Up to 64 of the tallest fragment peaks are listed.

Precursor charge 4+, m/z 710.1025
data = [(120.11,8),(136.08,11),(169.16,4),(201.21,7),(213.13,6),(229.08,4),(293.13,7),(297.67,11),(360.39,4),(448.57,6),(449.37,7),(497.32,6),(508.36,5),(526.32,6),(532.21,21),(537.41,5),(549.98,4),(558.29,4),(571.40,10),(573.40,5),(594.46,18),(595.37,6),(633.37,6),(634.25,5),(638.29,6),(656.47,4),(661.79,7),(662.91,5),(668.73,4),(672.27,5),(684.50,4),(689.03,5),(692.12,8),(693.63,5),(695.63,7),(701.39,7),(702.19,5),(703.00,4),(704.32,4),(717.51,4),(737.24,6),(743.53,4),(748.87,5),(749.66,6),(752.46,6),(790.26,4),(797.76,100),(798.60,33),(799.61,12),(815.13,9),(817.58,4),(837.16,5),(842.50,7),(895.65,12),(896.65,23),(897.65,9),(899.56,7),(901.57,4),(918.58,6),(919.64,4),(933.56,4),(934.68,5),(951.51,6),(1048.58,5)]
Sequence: FSLC(+57.02)PDSSGPPVPPDEIEAFTPPKPR
Reliability: 90%
Mods: carbamidomethylation on C4
Molecular formula: C128H193N31O40S
Precursor error: +2.4 ppm
Cleavages seen: 7 of 25
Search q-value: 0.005
Protein match: Uncharacterized protein (TGME49_238380, A0A125YKM9)
Location: 426-451
Identified fragments:
  120.11 immonium F
  297.67 y5^2+
  497.32 y4
  508.36 b4
  532.21 y14^3+
  594.46 y5
  595.37 y5 13C
  797.76 y14^2+
  842.50 y7
  895.65 y16^2+ or y8-H2O
  896.65 y8-NH3
  897.65 y8-NH3 13C
  951.51 b9
  1048.58 b10

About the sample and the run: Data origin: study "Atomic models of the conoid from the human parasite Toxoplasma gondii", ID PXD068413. Species: Toxoplasma gondii. enzyme=trypsin. The peptides were measured on Orbitrap Eclipse. Low-resolution MS/MS; allow 0.5 m/z on fragment masses.